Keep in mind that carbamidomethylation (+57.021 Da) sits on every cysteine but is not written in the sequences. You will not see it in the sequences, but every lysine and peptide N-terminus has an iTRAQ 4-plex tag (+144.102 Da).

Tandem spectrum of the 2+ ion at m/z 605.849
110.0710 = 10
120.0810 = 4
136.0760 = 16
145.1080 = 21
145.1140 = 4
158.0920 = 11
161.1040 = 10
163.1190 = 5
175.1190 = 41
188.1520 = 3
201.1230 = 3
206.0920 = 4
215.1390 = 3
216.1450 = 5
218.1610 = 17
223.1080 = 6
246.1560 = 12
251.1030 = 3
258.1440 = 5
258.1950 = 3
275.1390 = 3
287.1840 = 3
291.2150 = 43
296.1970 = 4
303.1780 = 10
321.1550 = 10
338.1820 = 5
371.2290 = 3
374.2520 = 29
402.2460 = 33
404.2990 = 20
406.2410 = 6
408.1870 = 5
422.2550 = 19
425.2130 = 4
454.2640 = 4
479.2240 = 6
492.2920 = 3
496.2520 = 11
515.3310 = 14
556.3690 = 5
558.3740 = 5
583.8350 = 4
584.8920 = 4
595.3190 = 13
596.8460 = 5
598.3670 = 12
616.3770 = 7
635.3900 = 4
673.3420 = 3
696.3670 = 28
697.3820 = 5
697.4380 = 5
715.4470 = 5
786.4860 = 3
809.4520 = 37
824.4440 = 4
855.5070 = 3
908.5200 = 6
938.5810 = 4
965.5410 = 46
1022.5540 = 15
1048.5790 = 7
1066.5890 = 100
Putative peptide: TGVLTVASYR (0.99)
Chemical formula: C51[13C]3H91N14[15N]O16 | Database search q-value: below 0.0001 | Protein: Prolyl 4-hydroxylase subunit alpha-2 (P4ha2, Q60716) | Location: 373-382 | Taxon: Mus musculus | Residues whose order the peaks leave open: none
Peak annotations:
136.0760	immonium Y
145.1080	tag ion
158.0920	y1-NH3+
175.1190	y1+
201.1230	int. TV
215.1390	int. LT
218.1610	a1+
223.1080	int. SY-CO
246.1560	b1+
251.1030	int. SY
258.1440	int. VAS
303.1780	b2+
321.1550	y2-NH3+
338.1820	y2+
371.2290	int. GVLT
374.2520	a3+
402.2460	b3+
408.1870	y3-NH3+
425.2130	y3+
479.2240	y4-NH3+
496.2520	y4+
515.3310	b4+
595.3190	y5+
596.8460	precursor-H2O++
598.3670	b5-H2O+
616.3770	b5+
696.3670	y6+
697.4380	b6-H2O+
715.4470	b6+
786.4860	b7+
809.4520	y7+
855.5070	b8-H2O+
908.5200	y8+
965.5410	y9+

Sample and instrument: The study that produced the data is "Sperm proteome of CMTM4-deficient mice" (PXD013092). Sample species: Mus musculus. Experimental condition: material: sperm; itraq mix: Cmtm4 knockout and wild type. The proteins were cleaved with trypsin. Recorded on Q Exactive.